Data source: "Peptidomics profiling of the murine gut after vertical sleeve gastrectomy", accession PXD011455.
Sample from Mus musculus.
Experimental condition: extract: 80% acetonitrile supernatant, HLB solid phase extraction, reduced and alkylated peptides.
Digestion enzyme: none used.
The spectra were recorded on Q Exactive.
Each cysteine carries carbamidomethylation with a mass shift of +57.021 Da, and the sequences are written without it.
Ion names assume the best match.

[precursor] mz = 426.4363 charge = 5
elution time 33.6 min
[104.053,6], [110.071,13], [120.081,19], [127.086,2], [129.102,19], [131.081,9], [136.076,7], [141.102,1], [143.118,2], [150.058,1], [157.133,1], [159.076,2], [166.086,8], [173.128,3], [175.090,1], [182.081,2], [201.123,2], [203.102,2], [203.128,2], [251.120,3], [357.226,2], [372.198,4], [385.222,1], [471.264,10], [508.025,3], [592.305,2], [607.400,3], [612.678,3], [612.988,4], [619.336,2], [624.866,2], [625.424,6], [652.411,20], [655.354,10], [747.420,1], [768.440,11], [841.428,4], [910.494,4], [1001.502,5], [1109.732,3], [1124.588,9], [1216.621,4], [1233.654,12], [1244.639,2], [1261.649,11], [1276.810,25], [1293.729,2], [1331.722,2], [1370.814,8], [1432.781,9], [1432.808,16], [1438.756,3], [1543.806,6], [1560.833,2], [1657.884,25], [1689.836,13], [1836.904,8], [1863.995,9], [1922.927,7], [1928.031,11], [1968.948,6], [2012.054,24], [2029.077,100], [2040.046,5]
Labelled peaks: 166.086 y1, 655.354 y5, 768.440 y6, 1331.722 y11, 1432.781 y12, 1560.833 y13, 1657.884 y14, 1928.031 y16, 2029.077 y17, 201.123 b2, 357.226 b3, 471.264 b4, 1543.806 y13-NH3, 2012.054 y17-NH3, 173.128 a2, 372.198 internal-TRN, 110.071 Imm-H, 120.081 Imm-F, 136.076 Imm-Y
Proposed sequence: VTRNPQTARQAHLYRGIF, 99%
Mods: none
Chemical formula: C94H150N32O25
Monoisotopic mass: 2127.1450 Da
Bond coverage: 10 of 17
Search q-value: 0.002
Protein: Pyruvate kinase PKM (Pkm, P52480)
Location: 453-470
Observed mass: 2127.145 Da
Stretches of unproven order: A8-H12, Y14-I17